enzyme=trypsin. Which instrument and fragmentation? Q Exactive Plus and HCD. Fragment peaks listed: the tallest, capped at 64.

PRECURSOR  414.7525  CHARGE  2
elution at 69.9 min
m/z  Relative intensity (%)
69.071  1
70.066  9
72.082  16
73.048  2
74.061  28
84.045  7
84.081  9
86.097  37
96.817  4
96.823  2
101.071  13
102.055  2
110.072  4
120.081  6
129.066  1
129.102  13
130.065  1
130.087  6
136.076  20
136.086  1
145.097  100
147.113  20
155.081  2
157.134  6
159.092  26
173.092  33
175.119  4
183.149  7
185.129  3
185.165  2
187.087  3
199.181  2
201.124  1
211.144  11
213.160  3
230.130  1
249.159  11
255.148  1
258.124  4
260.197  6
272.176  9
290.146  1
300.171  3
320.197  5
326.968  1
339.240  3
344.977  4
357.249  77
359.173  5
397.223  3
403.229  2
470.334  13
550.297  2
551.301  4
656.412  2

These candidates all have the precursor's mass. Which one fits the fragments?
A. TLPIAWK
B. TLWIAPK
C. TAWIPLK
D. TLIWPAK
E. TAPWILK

TAWIPLK, candidate C.

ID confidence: 0.99
Peak annotations:
- 147.113: y(1)+
- 260.197: y(2)+
- 357.249: y(3)+
- 470.334: y(4)+
- 656.412: y(5)+
- 173.092: b(2)+
- 359.173: b(3)+
- 129.102: y(1)-H2O+
- 130.087: y(1)-NH3+
- 339.240: y(3)-H2O+
- 320.197: y(5)-NH3++
- 155.081: b(2)-H2O+
- 551.301: b(5)-H2O+
- 74.061: a(1)+
- 145.097: a(2)+
- 183.149: int IP-CO
- 211.144: int IP
- 230.130: int AW-CO
- 258.124: int AW
- 272.176: int WI-CO
- 300.171: int WI
- 397.223: int WIP
- 70.066: P immonium
- 84.081: K-NH3 immonium
- 86.097: L/I immonium
- 159.092: W immonium